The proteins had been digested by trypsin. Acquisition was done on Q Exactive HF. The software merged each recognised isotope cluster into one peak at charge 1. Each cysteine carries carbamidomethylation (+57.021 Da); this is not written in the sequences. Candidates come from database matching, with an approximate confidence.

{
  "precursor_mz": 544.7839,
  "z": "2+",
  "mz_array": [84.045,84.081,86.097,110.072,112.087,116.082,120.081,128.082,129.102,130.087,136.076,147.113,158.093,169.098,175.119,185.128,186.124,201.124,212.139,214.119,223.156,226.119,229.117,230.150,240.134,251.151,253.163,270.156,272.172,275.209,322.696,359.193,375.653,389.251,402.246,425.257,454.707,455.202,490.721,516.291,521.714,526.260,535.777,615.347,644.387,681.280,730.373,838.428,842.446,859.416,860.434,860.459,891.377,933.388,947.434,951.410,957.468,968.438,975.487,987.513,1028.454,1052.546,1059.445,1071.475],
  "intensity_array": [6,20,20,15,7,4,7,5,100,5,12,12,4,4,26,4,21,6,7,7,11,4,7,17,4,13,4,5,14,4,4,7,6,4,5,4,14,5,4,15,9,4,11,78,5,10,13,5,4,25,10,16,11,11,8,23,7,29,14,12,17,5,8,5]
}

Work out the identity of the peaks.
y5+ 615.347
y1+ 175.119
y7+ 859.416
immonium L/I 86.097
immonium K-NH3 84.081
b2+ 230.150
y6+ 730.373
y8+ 987.513
parent-H2O++ 535.777
b3+ 359.193
immonium R-NH3 112.087
b2-H2O+ 212.139
immonium E-H2O 84.045
y1-NH3+ 158.093
y3+ 389.251

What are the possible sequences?
TKEDPELTR, probability 0.99

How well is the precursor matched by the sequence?
Calculated m/z 544.7828 implies an error of +2.1 ppm.

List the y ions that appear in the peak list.
y1, y3, y5, y6, y7 and y8.